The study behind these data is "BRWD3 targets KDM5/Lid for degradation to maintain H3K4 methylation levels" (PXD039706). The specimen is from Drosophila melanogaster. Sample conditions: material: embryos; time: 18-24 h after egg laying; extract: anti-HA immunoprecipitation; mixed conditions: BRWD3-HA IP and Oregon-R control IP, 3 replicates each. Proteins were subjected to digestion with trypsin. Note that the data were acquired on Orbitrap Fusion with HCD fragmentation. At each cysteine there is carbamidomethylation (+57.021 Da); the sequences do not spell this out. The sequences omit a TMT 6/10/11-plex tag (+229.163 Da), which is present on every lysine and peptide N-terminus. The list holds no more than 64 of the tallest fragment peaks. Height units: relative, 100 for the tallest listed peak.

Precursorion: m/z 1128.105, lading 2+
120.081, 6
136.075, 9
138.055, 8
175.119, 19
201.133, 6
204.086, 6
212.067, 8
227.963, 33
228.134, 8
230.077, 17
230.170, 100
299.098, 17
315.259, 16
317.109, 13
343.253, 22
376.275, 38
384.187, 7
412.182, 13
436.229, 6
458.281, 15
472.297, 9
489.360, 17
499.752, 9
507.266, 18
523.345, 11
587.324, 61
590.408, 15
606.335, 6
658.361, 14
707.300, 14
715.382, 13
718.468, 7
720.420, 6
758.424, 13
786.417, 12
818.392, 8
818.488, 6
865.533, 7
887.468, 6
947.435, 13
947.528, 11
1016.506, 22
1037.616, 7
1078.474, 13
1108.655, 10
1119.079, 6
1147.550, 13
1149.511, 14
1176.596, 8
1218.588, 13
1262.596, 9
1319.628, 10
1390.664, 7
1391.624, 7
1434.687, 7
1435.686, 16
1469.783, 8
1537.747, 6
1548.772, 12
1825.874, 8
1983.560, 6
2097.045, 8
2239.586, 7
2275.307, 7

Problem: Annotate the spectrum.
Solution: 120.081 [immonium F], 230.170 [tag ion], 315.259 [a1], 343.253 [b1], 376.275 [y1], 472.297 [b2], 489.360 [y2], 587.324 [b3], 590.408 [y3], 658.361 [b4], 715.382 [b5], 718.468 [y4], 758.424 [a6], 786.417 [b6], 865.533 [y5], 887.468 [b7], 1016.506 [b8], 1037.616 [y7], 1108.655 [y8], 1147.550 [b9], 1218.588 [b10], 1319.628 [b11], 1390.664 [b12], 1469.783 [y11], 1537.747 [b13]

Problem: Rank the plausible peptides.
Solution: LEDAGATEMATAFQTLK
Confidence in the match: firm